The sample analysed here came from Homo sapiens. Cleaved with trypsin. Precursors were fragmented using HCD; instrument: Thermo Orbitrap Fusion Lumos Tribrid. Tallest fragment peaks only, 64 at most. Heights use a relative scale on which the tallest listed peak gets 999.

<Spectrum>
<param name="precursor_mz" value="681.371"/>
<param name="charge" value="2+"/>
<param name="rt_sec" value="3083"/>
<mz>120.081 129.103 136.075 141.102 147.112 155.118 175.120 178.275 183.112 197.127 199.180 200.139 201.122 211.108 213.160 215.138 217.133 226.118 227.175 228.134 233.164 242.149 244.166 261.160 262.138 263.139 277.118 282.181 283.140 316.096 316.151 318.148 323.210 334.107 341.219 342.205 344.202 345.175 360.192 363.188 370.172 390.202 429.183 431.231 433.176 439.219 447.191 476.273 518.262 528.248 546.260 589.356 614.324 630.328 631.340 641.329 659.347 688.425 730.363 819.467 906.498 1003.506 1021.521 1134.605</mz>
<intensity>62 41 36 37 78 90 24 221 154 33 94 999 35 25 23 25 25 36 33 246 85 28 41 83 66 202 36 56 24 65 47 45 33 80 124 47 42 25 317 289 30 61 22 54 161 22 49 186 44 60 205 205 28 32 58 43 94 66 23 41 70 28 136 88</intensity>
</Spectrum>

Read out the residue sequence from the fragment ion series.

Converting the precursor at m/z 681.371 (2+) to neutral mass gives 1360.727 Da.

y series from the C-terminal end, starting value H2O + H+ (19.018):
y1 147.112: +128.094 = K
y2 262.138: +115.026 = D
y3 363.188: +101.050 = T
y4 476.273: +113.085 = L/I
y5 589.356: +113.083 = L/I
y6 688.425: +99.069 = V
y7 819.467: +131.042 = M
y8 906.498: +87.031 = S
y9 1021.521: +115.023 = D
y10 1134.605: +113.084 = L/I
Step from the final y ion to the whole peptide (MH+): 227.13 = a mass that would fit A + R, or L/I + N, or Q + V

b series, read from the N-terminus, beginning at a proton (1.007):
b2 228.134: +227.127 = a mass that would fit A + R, or L/I + N, or Q + V
b3 341.219: +113.085 = L/I

These singly charged ions give only part of the sequence: [227.127 Da]LDSMVLLTDK. Each L may be isoleucine.

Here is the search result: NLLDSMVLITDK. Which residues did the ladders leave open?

NL weighs 227.127, for the gap of 227.127.
Whole peptide: calculated 1360.727 Da, measured 1360.727.

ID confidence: near certain, 99%
Peak assignments: 200.139 (a2+); 363.188 (y3+); 228.134 (b2+); 589.356 (y5+); 476.273 (y4+); 433.176 (DSMV internal); 1021.521 (y9+); 341.219 (b3+); 199.180 (LL-CO internal); 1134.605 (y10+); 334.107 (DSM internal); 147.112 (y1+); 906.498 (y8+); 262.138 (y2+); 688.425 (y6+); 316.096 (DSM-H2O internal); 431.231 (SMVL internal); 447.191 (LDSM internal); 316.151 (LDS internal); 342.205 (LLD internal); 318.148 (SMV internal); 344.202 (MVL internal); 129.103 (y1-H2O+); 819.467 (y7+); 323.210 (b3-H2O+); 197.127 (IT-H2O internal); 227.175 (LL internal); 1003.506 (y9-H2O+); 215.138 (IT internal); 211.108 (b2-NH3+); 345.175 (y3-H2O+); 213.160 (VL internal); 439.219 (b4-NH3+)